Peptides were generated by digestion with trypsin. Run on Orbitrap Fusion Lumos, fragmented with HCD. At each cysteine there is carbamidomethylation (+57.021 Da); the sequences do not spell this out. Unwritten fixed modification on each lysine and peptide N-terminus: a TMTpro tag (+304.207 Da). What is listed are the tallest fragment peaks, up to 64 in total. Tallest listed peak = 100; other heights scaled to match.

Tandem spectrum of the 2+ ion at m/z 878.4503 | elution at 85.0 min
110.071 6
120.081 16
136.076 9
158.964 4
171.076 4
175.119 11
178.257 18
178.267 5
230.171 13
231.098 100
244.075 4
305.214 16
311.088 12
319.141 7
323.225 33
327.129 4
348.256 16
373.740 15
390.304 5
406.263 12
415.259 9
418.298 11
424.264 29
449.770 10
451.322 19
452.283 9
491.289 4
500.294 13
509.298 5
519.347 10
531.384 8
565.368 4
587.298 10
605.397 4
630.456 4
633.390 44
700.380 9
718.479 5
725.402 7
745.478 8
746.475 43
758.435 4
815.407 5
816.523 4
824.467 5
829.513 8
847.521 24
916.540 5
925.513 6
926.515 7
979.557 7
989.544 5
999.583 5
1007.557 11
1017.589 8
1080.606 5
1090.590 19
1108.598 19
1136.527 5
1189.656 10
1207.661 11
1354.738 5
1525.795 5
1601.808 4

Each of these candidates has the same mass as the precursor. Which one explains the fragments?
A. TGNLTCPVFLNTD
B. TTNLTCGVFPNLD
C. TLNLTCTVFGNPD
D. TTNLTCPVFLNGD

Final answer: C, TLNLTCTVFGNPD.

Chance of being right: 0.99
Annotated peaks:
y2: 231.098
b1: 406.263
b2: 519.347
b3: 633.390
b4: 746.475
b5: 847.521
b6: 1007.557
b7: 1108.598
b8: 1207.661
b9: 1354.738
b11: 1525.795
y3-H2O: 327.129
b5-H2O: 829.513
b6-H2O: 989.544
b7-H2O: 1090.590
b8-H2O: 1189.656
a3: 605.397
a4: 718.479
a6: 979.557
a7: 1080.606
int. FGN: 319.141
immonium F: 120.081
cleaved tag: 305.214